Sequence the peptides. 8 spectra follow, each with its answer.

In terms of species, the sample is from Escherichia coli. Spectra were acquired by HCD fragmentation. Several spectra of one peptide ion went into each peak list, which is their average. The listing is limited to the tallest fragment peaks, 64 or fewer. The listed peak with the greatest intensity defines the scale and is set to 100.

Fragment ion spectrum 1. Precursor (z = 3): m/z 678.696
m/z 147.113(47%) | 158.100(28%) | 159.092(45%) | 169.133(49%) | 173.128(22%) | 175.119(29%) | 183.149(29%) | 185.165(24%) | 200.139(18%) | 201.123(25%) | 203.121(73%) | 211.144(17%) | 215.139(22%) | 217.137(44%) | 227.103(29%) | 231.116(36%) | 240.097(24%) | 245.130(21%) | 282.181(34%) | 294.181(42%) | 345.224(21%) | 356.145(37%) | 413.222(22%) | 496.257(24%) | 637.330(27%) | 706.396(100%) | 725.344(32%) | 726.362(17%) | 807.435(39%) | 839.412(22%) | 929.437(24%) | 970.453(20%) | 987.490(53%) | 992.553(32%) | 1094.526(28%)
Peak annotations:
| m/z | ion |
|---|---|
| 147.113 | y1 |
| 294.181 | y2 |
| 496.257 | y4 |
| 706.396 | y6 |
| 992.553 | y9 |
| 240.097 | b2 |
| 725.344 | b6 |
| 929.437 | b8 |
| 282.181 | PIA internal |
| 413.222 | PIAM internal |
Proposed peptide: Q[Gln->pyro-Glu]QLKEDFGISAKPIAMFK, 0.90
Backbone bonds with an ion: 8 of 17
Species: Escherichia coli

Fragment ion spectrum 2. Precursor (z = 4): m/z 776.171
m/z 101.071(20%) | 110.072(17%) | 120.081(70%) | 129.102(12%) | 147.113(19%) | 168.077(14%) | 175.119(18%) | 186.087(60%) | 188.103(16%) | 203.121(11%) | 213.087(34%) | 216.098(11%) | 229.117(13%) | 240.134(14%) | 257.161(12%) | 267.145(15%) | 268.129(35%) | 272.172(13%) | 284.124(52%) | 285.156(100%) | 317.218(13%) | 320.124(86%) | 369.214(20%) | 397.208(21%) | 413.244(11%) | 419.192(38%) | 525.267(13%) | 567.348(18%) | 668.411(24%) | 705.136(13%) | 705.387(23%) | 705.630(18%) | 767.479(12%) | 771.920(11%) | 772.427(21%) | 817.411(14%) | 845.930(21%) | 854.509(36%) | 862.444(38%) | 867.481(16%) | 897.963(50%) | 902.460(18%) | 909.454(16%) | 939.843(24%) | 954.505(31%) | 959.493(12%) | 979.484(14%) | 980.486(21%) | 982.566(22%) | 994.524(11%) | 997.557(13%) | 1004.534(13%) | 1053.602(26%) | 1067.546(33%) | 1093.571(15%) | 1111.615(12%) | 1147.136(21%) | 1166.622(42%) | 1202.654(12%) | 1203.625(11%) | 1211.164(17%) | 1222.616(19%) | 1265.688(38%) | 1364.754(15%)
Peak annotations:
| m/z | ion |
|---|---|
| 147.113 | y1 |
| 317.218 | y3 |
| 668.411 | y6 |
| 767.479 | y7 |
| 854.509 | y8 |
| 982.566 | y9 |
| 1053.602 | y10 |
| 867.481 | y16^2+ |
| 997.557 | y18^2+ |
| 1111.615 | y20^2+ |
| 1147.136 | y21^2+ |
| 1211.164 | y22^2+ |
| 939.843 | y26^3+ |
| 705.136 | y26^4+ |
| 186.087 | b2 |
| 285.156 | b3 |
| 129.102 | y1-18 |
| 1364.754 | y13-18 |
| 1202.654 | y22-17^2+ |
| 168.077 | b2-18 |
| 267.145 | b3-18 |
| 268.129 | b3-17 |
| 862.444 | b9-18 |
| 959.493 | b18-18^2+ |
| 101.071 | a1 |
| 257.161 | a3 |
| 771.920 | precursor-17^4+ |
| 188.103 | QS-28 internal |
| 213.087 | PD internal |
| 216.098 | QS internal |
| 229.117 | EV internal |
| 284.124 | PDA internal |
| 397.208 | PDAI internal |
| 525.267 | PDAIQ internal |
| 110.072 | H immonium |
| 120.081 | F immonium |
| 705.387 | y26^4+ iso1 |
| 705.630 | y26^4+ iso2 |
Proposed peptide: QGVPDAIQAEVFLHLTESLAQSVTHIAVK, 0.99
Backbone bonds with an ion: 14 of 28

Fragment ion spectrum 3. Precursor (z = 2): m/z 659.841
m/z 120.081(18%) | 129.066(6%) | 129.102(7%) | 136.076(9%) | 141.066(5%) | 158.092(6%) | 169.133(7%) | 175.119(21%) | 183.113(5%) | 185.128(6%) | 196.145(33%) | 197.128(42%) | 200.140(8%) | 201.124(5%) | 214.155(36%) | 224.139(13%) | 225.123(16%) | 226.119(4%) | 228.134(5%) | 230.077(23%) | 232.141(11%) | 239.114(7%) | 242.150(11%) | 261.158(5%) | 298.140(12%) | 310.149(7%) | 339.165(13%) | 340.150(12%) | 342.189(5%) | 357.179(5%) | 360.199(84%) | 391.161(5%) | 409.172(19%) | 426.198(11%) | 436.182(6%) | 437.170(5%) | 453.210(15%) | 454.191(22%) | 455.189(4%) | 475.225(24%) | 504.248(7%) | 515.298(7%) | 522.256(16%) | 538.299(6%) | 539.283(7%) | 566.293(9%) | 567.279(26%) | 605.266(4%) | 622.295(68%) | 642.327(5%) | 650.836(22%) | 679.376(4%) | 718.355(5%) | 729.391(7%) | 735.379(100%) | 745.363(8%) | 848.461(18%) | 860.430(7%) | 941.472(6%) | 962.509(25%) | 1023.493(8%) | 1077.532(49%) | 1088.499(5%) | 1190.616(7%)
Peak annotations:
| m/z | ion |
|---|---|
| 175.119 | y1 |
| 232.141 | y2 |
| 360.199 | y3 |
| 475.225 | y4 |
| 622.295 | y5 |
| 735.379 | y6 |
| 848.461 | y7 |
| 962.509 | y8 |
| 1077.532 | y9 |
| 1190.616 | y10 |
| 242.150 | b2 |
| 357.179 | b3 |
| 158.092 | y1-17 |
| 342.189 | y3-18 |
| 605.266 | y5-17 |
| 718.355 | y6-17 |
| 224.139 | b2-18 |
| 225.123 | b2-17 |
| 339.165 | b3-18 |
| 340.150 | b3-17 |
| 453.210 | b4-18 |
| 454.191 | b4-17 |
| 566.293 | b5-18 |
| 567.279 | b5-17 |
| 679.376 | b6-18 |
| 941.472 | b8-18 |
| 214.155 | a2 |
| 650.836 | precursor-18^2+ |
| 200.140 | NI-28 internal |
| 228.134 | NI internal |
| 230.077 | DN internal |
| 261.158 | LF internal |
| 391.161 | FDQ internal |
| 504.248 | LFDQ internal |
| 120.081 | F immonium |
| 455.189 | b4-17 iso1 |
Proposed peptide: QLDNILFDQGR, 0.99
Backbone bonds with an ion: 10 of 10

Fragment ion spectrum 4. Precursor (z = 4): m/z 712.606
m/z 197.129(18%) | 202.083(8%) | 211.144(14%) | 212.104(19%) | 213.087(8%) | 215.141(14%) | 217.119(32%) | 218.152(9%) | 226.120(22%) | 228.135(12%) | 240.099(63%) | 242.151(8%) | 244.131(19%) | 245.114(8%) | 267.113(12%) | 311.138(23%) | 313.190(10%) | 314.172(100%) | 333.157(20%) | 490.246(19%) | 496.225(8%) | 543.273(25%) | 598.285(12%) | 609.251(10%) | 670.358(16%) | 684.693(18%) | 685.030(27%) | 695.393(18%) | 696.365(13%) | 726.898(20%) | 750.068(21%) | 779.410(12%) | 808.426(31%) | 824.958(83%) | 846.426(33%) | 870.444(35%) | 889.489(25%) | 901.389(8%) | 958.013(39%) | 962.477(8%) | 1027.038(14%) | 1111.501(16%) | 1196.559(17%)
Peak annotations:
| m/z | ion |
|---|---|
| 726.898 | y12^2+ |
| 824.958 | y14^2+ |
| 889.489 | y15^2+ |
| 958.013 | y16^2+ |
| 684.693 | y17^3+ |
| 750.068 | y19^3+ |
| 846.426 | y22^3+ |
| 240.099 | b2 |
| 311.138 | b3 |
| 962.477 | b18^2+ |
| 212.104 | a2 |
| 685.030 | y17^3+ iso1 |
Proposed peptide: Q[Gln->pyro-Glu]QADSSPVHHEPVVTQTVTEVYTRR, 0.90
Backbone bonds with an ion: 9 of 24

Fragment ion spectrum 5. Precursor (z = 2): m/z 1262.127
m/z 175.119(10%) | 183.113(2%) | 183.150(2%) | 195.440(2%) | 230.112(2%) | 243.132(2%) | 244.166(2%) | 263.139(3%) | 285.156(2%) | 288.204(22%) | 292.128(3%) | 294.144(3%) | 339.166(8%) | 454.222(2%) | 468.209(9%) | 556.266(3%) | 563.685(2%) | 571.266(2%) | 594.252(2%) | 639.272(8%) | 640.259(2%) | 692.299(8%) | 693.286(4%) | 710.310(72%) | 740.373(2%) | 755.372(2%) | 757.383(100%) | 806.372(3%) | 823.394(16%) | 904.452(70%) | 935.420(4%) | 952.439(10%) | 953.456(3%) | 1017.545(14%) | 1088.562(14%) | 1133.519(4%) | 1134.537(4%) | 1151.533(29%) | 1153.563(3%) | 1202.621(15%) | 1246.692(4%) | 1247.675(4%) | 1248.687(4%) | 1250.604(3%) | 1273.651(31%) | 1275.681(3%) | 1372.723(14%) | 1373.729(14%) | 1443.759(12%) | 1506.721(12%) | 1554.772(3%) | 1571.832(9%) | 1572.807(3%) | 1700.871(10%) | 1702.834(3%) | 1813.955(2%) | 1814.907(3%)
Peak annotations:
| m/z | ion |
|---|---|
| 175.119 | y1 |
| 288.204 | y2 |
| 757.383 | y6 |
| 904.452 | y7 |
| 1017.545 | y8 |
| 1088.562 | y9 |
| 1202.621 | y10 |
| 1273.651 | y11 |
| 1372.723 | y12 |
| 1443.759 | y13 |
| 1571.832 | y14 |
| 1700.871 | y15 |
| 1813.955 | y16 |
| 339.166 | b3 |
| 468.209 | b4 |
| 639.272 | b6 |
| 710.310 | b7 |
| 823.394 | b8 |
| 952.439 | b9 |
| 1151.533 | b11 |
| 1250.604 | b12 |
| 1506.721 | b15 |
| 692.299 | b7-18 |
| 693.286 | b7-17 |
| 806.372 | b8-17 |
| 935.420 | b9-17 |
| 1133.519 | b11-18 |
| 243.132 | LE internal |
| 285.156 | VAN internal |
| 953.456 | b9 iso1 |
| 1134.537 | b11-18 iso1 |
| 1373.729 | y12 iso1 |
Proposed peptide: Q[Gln->pyro-Glu]NLEGNALEQAVANAIFPQEDLR, 0.99
Backbone bonds with an ion: 16 of 22
Species: Escherichia coli

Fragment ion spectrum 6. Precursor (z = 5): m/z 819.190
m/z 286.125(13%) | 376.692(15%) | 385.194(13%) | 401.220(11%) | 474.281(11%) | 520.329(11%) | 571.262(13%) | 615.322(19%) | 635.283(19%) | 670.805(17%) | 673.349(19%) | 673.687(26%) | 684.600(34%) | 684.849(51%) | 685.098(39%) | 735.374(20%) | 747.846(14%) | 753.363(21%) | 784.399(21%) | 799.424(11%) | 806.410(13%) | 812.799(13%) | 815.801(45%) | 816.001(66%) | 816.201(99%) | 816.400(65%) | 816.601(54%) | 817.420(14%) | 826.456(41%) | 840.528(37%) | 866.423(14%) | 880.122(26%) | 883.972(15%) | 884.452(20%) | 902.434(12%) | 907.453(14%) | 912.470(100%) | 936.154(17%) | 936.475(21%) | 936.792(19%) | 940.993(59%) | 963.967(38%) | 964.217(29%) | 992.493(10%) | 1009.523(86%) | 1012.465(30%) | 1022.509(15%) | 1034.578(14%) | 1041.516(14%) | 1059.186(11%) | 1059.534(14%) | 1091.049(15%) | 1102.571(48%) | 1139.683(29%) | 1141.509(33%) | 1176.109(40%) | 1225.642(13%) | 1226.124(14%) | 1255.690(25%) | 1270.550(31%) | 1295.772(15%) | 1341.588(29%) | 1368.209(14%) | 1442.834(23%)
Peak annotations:
| m/z | ion |
|---|---|
| 520.329 | y4 |
| 826.456 | y13^2+ |
| 883.972 | y14^2+ |
| 940.993 | y15^2+ |
| 1009.523 | y16^2+ |
| 673.349 | y16^3+ |
| 1102.571 | y17^2+ |
| 735.374 | y17^3+ |
| 1176.109 | y18^2+ |
| 784.399 | y18^3+ |
| 1225.642 | y19^2+ |
| 817.420 | y19^3+ |
| 866.423 | y20^3+ |
| 753.363 | b6 |
| 1012.465 | b8 |
| 1141.509 | b9 |
| 571.262 | b9^2+ |
| 1270.550 | b10 |
| 1341.588 | b11 |
| 815.801 | precursor-17^5+ |
| 401.220 | WTI internal |
| 673.687 | y16^3+ iso1 |
| 816.001 | precursor-17^5+ iso1 |
| 816.201 | precursor-17^5+ iso2 |
| 816.400 | precursor-17^5+ iso3 |
| 1226.124 | y19^2+ iso1 |
Proposed peptide: Q[Gln->pyro-Glu]LDLYHMQEEAPGM[Oxidation]VFWHNDGWTIFRELEVFVR, 0.90
Backbone bonds with an ion: 14 of 32
Species: Escherichia coli

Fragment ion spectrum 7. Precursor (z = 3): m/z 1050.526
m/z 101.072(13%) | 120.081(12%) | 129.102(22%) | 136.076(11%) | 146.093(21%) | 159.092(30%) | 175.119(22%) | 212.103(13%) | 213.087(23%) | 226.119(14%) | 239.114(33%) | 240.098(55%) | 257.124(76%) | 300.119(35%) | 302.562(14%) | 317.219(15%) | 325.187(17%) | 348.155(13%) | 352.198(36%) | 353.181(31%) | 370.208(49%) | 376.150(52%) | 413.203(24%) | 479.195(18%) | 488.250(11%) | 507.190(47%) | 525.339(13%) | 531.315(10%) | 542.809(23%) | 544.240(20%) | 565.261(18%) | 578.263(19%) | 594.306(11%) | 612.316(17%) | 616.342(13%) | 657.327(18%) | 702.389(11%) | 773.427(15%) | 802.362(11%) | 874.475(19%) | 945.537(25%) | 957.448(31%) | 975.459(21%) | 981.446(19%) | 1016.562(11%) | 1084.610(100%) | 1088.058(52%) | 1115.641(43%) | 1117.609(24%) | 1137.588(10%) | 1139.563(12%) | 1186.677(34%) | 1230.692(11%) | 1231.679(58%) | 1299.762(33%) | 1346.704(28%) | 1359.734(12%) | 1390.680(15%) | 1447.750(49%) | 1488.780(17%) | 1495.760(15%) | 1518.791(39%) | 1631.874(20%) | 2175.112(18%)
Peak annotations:
| m/z | ion |
|---|---|
| 175.119 | y1 |
| 702.389 | y6 |
| 773.427 | y7 |
| 874.475 | y8 |
| 1084.610 | y10 |
| 542.809 | y10^2+ |
| 1231.679 | y11 |
| 616.342 | y11^2+ |
| 1346.704 | y12 |
| 1447.750 | y13 |
| 1518.791 | y14 |
| 1631.874 | y15 |
| 2175.112 | y20 |
| 1088.058 | y20^2+ |
| 1137.588 | y21^2+ |
| 1390.680 | y25^2+ |
| 257.124 | b2 |
| 370.208 | b3 |
| 975.459 | b8 |
| 239.114 | b2-18 |
| 240.098 | b2-17 |
| 352.198 | b3-18 |
| 353.181 | b3-17 |
| 565.261 | b5-17 |
| 957.448 | b8-18 |
| 101.072 | a1 |
| 213.087 | PD internal |
| 300.119 | PSD internal |
| 376.150 | PDY internal |
| 413.203 | PSDL internal |
| 507.190 | PDYM internal |
| 544.240 | PSDLM internal |
| 657.327 | PSDLML internal |
| 120.081 | F immonium |
| 136.076 | Y immonium |
Proposed peptide: QQLPDYMVPSDLMLATDFPLTANGKLDR, 0.99
Backbone bonds with an ion: 14 of 27

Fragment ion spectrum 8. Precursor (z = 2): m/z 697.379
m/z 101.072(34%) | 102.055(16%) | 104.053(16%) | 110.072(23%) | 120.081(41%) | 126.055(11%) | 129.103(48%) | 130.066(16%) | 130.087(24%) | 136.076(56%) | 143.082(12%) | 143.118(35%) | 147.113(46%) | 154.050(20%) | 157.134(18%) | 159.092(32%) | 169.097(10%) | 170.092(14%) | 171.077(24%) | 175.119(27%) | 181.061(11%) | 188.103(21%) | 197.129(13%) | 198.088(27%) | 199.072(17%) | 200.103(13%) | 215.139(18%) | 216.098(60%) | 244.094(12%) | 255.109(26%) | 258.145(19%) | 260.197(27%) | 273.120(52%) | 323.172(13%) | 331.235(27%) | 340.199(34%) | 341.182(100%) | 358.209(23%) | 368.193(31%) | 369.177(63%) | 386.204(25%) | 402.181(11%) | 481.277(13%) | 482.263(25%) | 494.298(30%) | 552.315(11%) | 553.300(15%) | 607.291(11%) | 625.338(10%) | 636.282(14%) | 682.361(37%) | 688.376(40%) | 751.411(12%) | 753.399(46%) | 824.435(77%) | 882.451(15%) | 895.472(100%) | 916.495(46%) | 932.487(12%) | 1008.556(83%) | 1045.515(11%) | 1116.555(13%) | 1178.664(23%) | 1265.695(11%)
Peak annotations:
| m/z | ion |
|---|---|
| 147.113 | y1 |
| 260.197 | y2 |
| 331.235 | y3 |
| 494.298 | y4 |
| 625.338 | y5 |
| 682.361 | y6 |
| 753.399 | y7 |
| 824.435 | y8 |
| 895.472 | y9 |
| 1008.556 | y10 |
| 1178.664 | y12 |
| 1265.695 | y13 |
| 216.098 | b2 |
| 273.120 | b3 |
| 386.204 | b4 |
| 129.103 | y1-18 |
| 130.087 | y1-17 |
| 198.088 | b2-18 |
| 199.072 | b2-17 |
| 255.109 | b3-18 |
| 368.193 | b4-18 |
| 369.177 | b4-17 |
| 481.277 | b5-18 |
| 482.263 | b5-17 |
| 552.315 | b6-18 |
| 553.300 | b6-17 |
| 751.411 | b9-18 |
| 882.451 | b10-18 |
| 1045.515 | b11-18 |
| 1116.555 | b12-18 |
| 101.072 | a1 |
| 188.103 | a2 |
| 358.209 | a4 |
| 688.376 | precursor-18^2+ |
| 143.082 | AA internal |
| 200.103 | AAG internal |
| 258.145 | SGI internal |
| 104.053 | M immonium |
| 136.076 | Y immonium |
Proposed peptide: QSGILAAAGMYALK, 0.99
Backbone bonds with an ion: 13 of 13